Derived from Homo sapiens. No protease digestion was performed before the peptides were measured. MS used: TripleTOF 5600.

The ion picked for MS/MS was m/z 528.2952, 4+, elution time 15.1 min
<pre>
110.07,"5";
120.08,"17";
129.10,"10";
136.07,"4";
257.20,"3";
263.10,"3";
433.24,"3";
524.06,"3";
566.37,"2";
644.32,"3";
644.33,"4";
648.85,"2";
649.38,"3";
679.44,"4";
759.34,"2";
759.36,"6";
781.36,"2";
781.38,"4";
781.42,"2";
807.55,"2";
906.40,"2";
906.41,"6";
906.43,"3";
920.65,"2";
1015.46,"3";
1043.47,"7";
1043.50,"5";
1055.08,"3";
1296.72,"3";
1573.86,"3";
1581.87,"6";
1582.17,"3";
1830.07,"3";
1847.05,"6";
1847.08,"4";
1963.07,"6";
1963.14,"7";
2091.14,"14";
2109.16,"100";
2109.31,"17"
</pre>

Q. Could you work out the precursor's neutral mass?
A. 2109.152 Da, obtained as 4 × (m/z − 1.00728).

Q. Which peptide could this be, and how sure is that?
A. FDQRVMEHFIKLYKKK
Estimated confidence: 0.99

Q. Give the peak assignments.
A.
566.37  y_4
679.44  y_5
807.55  y_6
920.65  y_7
1963.07  y_15
263.10  b_2
906.41  b_7
1043.47  b_8
129.10  y_1-H2O
257.20  y_2-H2O
1830.07  y_14-H2O
759.36  b_6-H2O
524.06  prec-NH3++++
110.07  immonium H
120.08  immonium F
136.07  immonium Y

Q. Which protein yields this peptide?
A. Endoplasmic reticulum chaperone BiP (HSPA5, P11021), residues 258 to 273.

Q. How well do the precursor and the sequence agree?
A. Error -1.9 ppm vs. calculated m/z 528.2962.

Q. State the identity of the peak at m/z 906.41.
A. You are looking at b_7 at m/z 906.41, which corresponds to the first 7 residues (FDQRVME), charge 1+.